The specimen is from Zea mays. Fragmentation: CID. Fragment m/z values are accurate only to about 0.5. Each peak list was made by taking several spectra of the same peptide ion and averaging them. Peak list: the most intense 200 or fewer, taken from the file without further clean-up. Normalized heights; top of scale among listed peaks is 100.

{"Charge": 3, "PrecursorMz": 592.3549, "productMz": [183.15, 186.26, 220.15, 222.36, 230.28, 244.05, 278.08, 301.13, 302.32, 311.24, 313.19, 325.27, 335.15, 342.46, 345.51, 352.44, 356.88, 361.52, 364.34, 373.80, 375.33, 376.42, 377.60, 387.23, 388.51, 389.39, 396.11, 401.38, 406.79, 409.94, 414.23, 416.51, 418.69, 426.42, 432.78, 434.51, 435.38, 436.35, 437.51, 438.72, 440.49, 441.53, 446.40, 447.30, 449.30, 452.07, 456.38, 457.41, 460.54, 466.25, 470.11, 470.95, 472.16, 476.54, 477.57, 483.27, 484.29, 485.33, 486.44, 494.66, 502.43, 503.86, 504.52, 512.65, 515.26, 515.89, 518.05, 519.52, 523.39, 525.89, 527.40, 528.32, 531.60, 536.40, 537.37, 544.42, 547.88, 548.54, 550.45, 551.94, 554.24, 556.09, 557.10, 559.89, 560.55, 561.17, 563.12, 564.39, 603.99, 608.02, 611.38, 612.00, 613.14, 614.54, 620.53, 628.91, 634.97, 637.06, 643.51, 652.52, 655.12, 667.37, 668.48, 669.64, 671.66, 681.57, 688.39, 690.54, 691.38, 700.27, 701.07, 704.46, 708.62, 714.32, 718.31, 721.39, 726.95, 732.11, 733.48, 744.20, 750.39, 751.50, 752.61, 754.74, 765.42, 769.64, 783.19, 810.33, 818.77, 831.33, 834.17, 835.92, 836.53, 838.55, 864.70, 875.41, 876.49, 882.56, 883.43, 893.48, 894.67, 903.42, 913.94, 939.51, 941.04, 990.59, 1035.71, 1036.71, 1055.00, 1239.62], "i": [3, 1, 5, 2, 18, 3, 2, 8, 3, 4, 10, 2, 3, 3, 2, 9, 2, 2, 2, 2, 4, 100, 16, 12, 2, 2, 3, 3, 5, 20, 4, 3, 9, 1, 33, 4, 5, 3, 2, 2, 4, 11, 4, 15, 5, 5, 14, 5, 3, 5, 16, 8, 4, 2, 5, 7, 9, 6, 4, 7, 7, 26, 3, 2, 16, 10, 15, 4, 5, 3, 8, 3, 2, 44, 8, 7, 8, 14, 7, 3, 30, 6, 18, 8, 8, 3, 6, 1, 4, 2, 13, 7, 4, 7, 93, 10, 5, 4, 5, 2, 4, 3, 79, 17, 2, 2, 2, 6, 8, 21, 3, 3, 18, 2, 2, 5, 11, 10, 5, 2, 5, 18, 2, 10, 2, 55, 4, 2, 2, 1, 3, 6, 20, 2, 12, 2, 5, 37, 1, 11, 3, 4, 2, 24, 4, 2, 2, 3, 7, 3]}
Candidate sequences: {"(tmt)-LLLVTLGDQGC(cam)K(tmt)": 0.99}
Mods: a TMT 6/10/11-plex tag on the N-terminus, carbamidomethylation on C11 and a TMT 6/10/11-plex tag on K12
Theoretical neutral mass: 1774.0428 Da
Intensity explained: 52%
Protein: Fructokinase-1 (FRK1, Q6XZ79)
Residues: 227-238
Organism: Zea mays
Peak identities:
  376.42 y1
  377.60 y1 isotope
  418.69 y5(2+)
  432.78 b6-H2O(2+)
  447.30 y6(2+)
  456.38 b2
  457.41 b2 isotope
  503.86 y7(2+)
  536.40 y2
  537.37 y2 isotope
  554.24 y8(2+)
  620.53 b10(2+)
  668.48 b4
  669.64 b4 isotope
  700.27 b11(2+)
  721.39 y4
  751.50 b5-H2O
  752.61 b5-H2O isotope
  769.64 b5
  836.53 y5
  864.70 b6-H2O
  882.56 b6
  883.43 b6 isotope
  893.48 y6
  894.67 y6 isotope
  939.51 b7